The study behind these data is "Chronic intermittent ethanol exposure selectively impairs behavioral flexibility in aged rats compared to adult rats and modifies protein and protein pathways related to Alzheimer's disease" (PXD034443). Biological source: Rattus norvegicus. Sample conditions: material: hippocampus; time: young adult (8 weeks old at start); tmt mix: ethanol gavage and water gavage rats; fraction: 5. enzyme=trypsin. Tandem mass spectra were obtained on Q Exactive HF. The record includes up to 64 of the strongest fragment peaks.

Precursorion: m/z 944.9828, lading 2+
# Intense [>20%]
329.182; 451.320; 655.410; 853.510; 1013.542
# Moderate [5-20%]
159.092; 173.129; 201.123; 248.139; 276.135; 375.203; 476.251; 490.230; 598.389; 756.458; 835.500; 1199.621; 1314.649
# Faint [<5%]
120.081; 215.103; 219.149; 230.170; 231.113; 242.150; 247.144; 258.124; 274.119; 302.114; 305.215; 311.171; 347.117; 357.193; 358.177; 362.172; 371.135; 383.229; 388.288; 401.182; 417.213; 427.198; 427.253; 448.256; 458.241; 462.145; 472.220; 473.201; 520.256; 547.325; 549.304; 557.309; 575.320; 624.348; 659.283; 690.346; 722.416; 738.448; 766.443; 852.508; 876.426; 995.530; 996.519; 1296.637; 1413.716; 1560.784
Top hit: SIQFVDWC[+57.0215]PTGFK[+304.2071]
Est. probability: 99%
Not ruled out: none found
Calculated monoisotopic mass: 1887.9514 Da
Precursor mass error: -0.2 ppm
Bonds covered: 11 of 12
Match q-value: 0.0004
Neutral mass: 1887.951 Da
Stretches of unproven order: S1-I2
Peaks accounted for: 451.320 -> y1 +K[+304.2071], 598.389 -> y2 +F, 655.410 -> y3 +G, 756.458 -> y4 +T, 853.510 -> y5 +P, 1013.542 -> y6 +C[+57.0215], 1199.621 -> y7 +W, 1314.649 -> y8 +D, 1413.716 -> y9 +V, 1560.784 -> y10 +F, 201.123 -> b2 +SI, 329.182 -> b3 +Q, 476.251 -> b4 +F, 575.320 -> b5 +V, 690.346 -> b6 +D, 876.426 -> b7 +W, 738.448 -> y4-H2O, 835.500 -> y5-H2O, 995.530 -> y6-H2O, 996.519 -> y6-NH3, 1296.637 -> y8-H2O, 311.171 -> b3-H2O, 458.241 -> b4-H2O, 557.309 -> b5-H2O, 173.129 -> a2, 448.256 -> a4, 547.325 -> a5, 215.103 -> internal VD, 219.149 -> internal FV-CO, 242.150 -> internal IQ, 247.144 -> internal FV, 248.139 -> internal QF-CO, 274.119 -> internal DW-CO, 276.135 -> internal QF, 302.114 -> internal DW, 347.117 -> internal WC[+57.0215], 362.172 -> internal FVD, 375.203 -> internal QFV, 401.182 -> internal VDW, 462.145 -> internal DWC[+57.0215], 490.230 -> internal QFVD, 120.081 -> imm F, 159.092 -> imm W, 305.215 -> tag ion